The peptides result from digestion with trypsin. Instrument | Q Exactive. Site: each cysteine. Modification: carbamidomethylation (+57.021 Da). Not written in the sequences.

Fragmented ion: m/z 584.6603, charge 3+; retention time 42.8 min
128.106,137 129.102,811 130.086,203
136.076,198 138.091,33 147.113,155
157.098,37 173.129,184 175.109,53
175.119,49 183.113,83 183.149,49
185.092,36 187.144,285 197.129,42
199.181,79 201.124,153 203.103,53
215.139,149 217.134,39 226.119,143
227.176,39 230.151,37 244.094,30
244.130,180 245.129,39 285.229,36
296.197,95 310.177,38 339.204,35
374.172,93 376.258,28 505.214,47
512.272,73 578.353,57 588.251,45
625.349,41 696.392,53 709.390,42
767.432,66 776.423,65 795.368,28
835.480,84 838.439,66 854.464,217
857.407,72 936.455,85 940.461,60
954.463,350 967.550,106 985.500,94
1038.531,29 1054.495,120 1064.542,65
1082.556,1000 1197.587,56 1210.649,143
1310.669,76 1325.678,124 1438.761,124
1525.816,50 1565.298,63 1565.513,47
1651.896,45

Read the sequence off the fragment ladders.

The precursor is at m/z 584.6603, its charge is 3+, and its neutral mass is 1750.959 Da.

y ladder, read from the C-terminal end, beginning with water plus a proton (19.018):
y1 147.113: +128.095 = K
y3 376.258: +229.145 = a gap (could be K + T, in either order)
y5 578.353: +202.095 = a gap (could be A + M, or T + T, in either order)
y6 709.390: +131.037 = M
y7 838.439: +129.049 = E
y8 985.500: +147.061 = F
y9 1082.556: +97.056 = P
y10 1210.649: +128.093 = K
y11 1325.678: +115.029 = D
y12 1438.761: +113.083 = L/I
What is left from the last y ion to MH+: 313.21 = residues left unassigned

Putting the steps together: [313.21]LDKPFEM[202.095][229.145]K. This is not a full sequence. Mass does not tell L from I, so L stands for either.

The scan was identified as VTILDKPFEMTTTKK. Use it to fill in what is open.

VTI accounts for the 313.21 gap (calc. 313.200).
TT accounts for the 202.095 gap (calc. 202.095).
TK accounts for the 229.145 gap (calc. 229.143).
Whole peptide: calculated 1750.954 Da, measured 1750.959.

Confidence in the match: confident, 99%
Explained peaks: 129.102 = y1-H2O+ | 130.086 = y1-NH3+ | 147.113 = y1+ | 173.129 = a2+ | 183.113 = b2-H2O+ | 201.124 = b2+ | 230.151 = y4-H2O++ | 296.197 = b3-H2O+ | 374.172 = int(PFE) | 376.258 = y3+ | 505.214 = int(PFEM) | 578.353 = y5+ | 709.390 = y6+ | 767.432 = y13-H2O++ | 776.423 = y13++ | 838.439 = y7+ | 985.500 = y8+ | 1064.542 = y9-H2O+ | 1082.556 = y9+ | 1210.649 = y10+ | 1325.678 = y11+ | 1438.761 = y12+